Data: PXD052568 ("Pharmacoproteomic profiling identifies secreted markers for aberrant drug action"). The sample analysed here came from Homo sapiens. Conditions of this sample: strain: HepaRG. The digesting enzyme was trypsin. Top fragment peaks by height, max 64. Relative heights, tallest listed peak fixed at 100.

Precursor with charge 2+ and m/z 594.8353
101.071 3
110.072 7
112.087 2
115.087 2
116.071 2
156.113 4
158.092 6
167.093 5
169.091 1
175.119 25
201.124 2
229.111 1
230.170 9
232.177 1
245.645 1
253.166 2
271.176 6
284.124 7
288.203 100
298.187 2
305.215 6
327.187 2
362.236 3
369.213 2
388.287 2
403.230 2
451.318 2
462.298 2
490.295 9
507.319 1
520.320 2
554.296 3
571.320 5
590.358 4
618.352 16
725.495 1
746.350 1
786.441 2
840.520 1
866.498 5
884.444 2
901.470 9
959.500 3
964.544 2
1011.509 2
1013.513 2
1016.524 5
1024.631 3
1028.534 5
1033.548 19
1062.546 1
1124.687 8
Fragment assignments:
* 101.071 = imm Q
* 112.087 = imm R-NH3
* 158.092 = y(1)-NH3
* 175.119 = y(1)
* 271.176 = y(2)-NH3
* 284.124 = internal-PAD
* 288.203 = y(2)
* 305.215 = whole tag
* 362.236 = b(1)
* 403.230 = y(3)
* 462.298 = a(2)
* 490.295 = b(2)
* 554.296 = y(5)-NH3
* 571.320 = y(5)
* 590.358 = a(3)
* 618.352 = b(3)
* 786.441 = b(5)
* 884.444 = b(6)-NH3
* 901.470 = b(6)
Match: (tmtpro)-GQQPADLR (secure, 99%)
Molecular formula: C44[13C]7H86N14[15N]2O16
Calculated mass: 1187.6583 Da
Intensity explained: 66%
Bonds covered: 6 of 7
Taxon: Homo sapiens
Stretches of unproven order: P4-A5